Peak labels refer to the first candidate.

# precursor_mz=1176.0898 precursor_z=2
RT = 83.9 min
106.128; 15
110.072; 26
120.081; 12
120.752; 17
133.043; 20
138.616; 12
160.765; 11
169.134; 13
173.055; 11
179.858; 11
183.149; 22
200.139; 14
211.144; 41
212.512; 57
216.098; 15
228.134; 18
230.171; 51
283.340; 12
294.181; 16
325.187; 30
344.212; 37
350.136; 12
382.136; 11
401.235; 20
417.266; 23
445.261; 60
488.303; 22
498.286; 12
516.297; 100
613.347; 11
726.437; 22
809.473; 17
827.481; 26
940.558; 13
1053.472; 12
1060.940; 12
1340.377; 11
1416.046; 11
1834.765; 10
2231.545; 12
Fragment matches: 344.212 -> b1 | 445.261 -> b2 | 516.297 -> b3 | 613.347 -> b4 | 726.437 -> b5 | 827.481 -> b6 | 940.558 -> b7 | 498.286 -> b3-H2O | 809.473 -> b6-H2O | 417.266 -> a2 | 488.303 -> a3 | 325.187 -> internal-PLN | 133.043 -> imm. C(cam) | 230.171 -> tag ion
Peptide matches:
#1 (+229.16)-NTAPLTLC(+57.02)PLNIGSQGSTDY, probable
Calculated mass: 2350.1678 Da
Error: -1.2 ppm
Cleavages seen: 7 of 19
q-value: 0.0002
Protein: E3 ubiquitin-protein ligase TRIM21 (TRIM21, P19474)
Residues: 456-475
Organism: Homo sapiens

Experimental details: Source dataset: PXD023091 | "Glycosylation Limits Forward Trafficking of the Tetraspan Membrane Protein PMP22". The material is from Homo sapiens. The study asks how N-glycosylation and ER quality control factors limit plasma membrane trafficking of PMP22 and its Charcot-Marie-Tooth disease variants. Myc-tagged wild type, glycosylation-deficient N41Q and unstable L16P PMP22 were expressed in HEK293 cells and co-immunoprecipitated with anti-myc beads; interacting proteins were quantified by TMT 6-plex against mock (untagged) controls. Sample conditions: strain: HEK293; material: cell lysate; treatment: anti-myc co-immunoprecipitation (PMP22 bait); extract: anti-myc immunoprecipitate; method: TMT 6-plex, MudPIT LC-MS/MS. Enzyme: trypsin. Which fragmentation method? HCD.